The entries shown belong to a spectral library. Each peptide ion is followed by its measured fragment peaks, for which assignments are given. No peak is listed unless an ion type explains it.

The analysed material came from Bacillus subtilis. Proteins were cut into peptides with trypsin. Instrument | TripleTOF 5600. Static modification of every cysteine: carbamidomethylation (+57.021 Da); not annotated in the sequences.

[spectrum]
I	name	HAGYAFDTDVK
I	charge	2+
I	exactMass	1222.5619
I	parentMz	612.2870
110.073, 35 Imm-H
129.103, 31 y1-H2O
136.079, 35 Imm-Y
209.103, 100 b2
246.182, 37 y2
429.184, 18 b4
500.220, 29 b5
1086.515, 12 y10
Probability correct: 99%